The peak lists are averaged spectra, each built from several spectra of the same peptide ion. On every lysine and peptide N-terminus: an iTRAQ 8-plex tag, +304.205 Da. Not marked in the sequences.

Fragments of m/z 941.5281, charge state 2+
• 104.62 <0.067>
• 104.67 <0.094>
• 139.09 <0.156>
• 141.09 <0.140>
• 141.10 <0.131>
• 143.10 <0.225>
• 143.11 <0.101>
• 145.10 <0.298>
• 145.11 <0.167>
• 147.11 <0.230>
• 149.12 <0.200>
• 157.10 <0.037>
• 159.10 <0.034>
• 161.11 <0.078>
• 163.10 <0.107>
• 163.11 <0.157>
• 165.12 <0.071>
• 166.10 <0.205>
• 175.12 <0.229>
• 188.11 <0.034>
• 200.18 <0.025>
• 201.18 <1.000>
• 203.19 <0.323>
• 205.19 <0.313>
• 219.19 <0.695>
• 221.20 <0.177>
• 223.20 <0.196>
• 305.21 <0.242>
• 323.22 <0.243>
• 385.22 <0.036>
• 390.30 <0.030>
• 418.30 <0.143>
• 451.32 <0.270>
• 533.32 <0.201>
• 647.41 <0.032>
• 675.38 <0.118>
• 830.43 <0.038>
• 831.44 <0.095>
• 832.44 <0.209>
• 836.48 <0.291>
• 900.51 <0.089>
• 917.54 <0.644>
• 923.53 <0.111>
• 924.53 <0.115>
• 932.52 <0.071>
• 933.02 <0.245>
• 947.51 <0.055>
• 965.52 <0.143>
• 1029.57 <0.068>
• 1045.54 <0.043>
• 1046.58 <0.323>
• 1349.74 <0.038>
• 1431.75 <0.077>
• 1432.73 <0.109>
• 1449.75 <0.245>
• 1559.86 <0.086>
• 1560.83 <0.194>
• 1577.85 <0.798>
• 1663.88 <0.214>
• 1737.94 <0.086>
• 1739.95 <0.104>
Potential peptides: {"LDRLDEPSSNK": "99%"}
Molecular formula: C66[13C]14H136N22[15N]2O27
From protein: 2-oxoglutarate dehydrogenase E1 component (sucA, P0AFG3)
Location: 338-348
Organism: Escherichia coli
Stretches of unproven order: R3-D5, P7-N10
Labelled peaks: 451.32 is y1 | 836.48 is y5 | 965.52 is y6 | 1349.74 is y9 | 675.38 is y9 2+ | 418.30 is b1 | 533.32 is b2 | 917.54 is b5 | 1046.58 is b6 | 1431.75 is b10 | 947.51 is y6-H2O | 900.51 is b5-NH3 | 1029.57 is b6-NH3 | 390.30 is a1 | 932.52 is precursor-H2O 2+ | 933.02 is precursor-NH3 2+ | 385.22 is internal DRL | 305.21 is intact tag | 1432.73 is b10 M+1

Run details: The analysed material came from Escherichia coli. How were the ions fragmented? By HCD.